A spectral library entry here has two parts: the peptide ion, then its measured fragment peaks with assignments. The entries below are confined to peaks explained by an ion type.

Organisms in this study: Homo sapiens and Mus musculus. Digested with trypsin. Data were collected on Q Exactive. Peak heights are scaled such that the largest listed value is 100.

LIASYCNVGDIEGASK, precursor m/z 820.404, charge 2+
{1413.6277, 47.4} (y14)
{1396.5969, 2.9} (y14-NH3)
{1395.6182, 6.0} (y14-H2O)
{1342.5984, 28.1} (y13)
{1255.5609, 22.8} (y12)
{1092.4954, 36.8} (y11)
{989.4891, 14.7} (y10)
{875.4458, 13.9} (y9)
{776.3776, 52.4} (y8)
{719.3588, 4.7} (y7)
{663.2908, 2.9} (y13-NH3++)
{604.3303, 17.3} (y6)
{491.2458, 16.7} (y5)
{473.2378, 3.8} (y5-H2O)
{425.1462, 3.2} (int ASYC)
{385.2473, 3.8} (b4)
{367.2339, 6.8} (b4-H2O)
{362.2032, 19.6} (y4)
{298.2113, 15.7} (b3)
{286.1396, 4.2} (int GDI)
{272.1600, 2.5} (int IAS)
{254.1489, 2.9} (int IAS-H2O)
{251.1013, 3.9} (int SY)
{234.1447, 11.2} (y2)
{227.1749, 71.7} (b2)
{223.1075, 3.6} (int SY-CO)
{216.1336, 3.0} (y2-H2O)
{216.0976, 2.5} (int GAS)
{199.1800, 100.0} (a2)
{159.0764, 5.7} (int AS)
{147.1124, 3.5} (y1)
{136.0753, 15.3} (Imm-Y)
{129.1020, 12.6} (y1-H2O)
Reliability: 99%